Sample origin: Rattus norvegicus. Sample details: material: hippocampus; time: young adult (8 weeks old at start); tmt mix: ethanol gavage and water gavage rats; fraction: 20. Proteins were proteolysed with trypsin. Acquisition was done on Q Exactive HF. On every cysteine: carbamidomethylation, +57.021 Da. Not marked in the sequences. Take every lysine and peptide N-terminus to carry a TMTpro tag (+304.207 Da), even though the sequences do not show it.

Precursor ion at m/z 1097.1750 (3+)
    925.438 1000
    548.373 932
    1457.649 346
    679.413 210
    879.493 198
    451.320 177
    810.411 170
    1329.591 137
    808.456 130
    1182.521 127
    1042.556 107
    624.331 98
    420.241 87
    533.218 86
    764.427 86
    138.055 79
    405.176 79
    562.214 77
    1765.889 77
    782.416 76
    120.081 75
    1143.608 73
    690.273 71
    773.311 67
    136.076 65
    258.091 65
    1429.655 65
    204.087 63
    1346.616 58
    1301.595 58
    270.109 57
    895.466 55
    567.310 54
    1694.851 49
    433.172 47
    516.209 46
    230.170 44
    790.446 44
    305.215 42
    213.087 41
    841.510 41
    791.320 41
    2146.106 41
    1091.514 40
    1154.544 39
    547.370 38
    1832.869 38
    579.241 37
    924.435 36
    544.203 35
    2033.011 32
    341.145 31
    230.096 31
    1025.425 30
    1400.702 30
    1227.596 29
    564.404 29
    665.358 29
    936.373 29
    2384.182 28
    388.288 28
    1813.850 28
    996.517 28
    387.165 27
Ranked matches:
#1 DFGWDPCFQPDGYEQTYAEMPK [99%]
Intensity explained: 78%
Backbone bonds with an ion: 16 of 21
Protein match: Inosine triphosphate pyrophosphatase (Itpa, D3ZW55)
Protein positions: 148-169
Observed mass: 3288.503 Da
Stretches of unproven order: P6-C7, P10-Y13, E14-Q15
Ions assigned:
b5 925.438
y2 548.373
b9 1457.649
y3 679.413
y5 879.493
y1 451.320
b4 810.411
b8 1329.591
y4 808.456
b7 1182.521
y6 1042.556
b3 624.331
b1 420.241
int(PCFQ) 533.218
int(PDGYE) 562.214
a4 782.416
immonium F 120.081
y7 1143.608
int(PDGYEQ) 690.273
immonium Y 136.076
int(PC) 258.091
a9 1429.655
a8 1301.595
int(PDG) 270.109
b2 567.310
int(PDGY) 433.172
y4-H2O 790.446
tag ion 305.215
int(DP) 213.087
y13 1832.869
int(QPD) 341.145
int(PC-CO) 230.096
y9 1400.702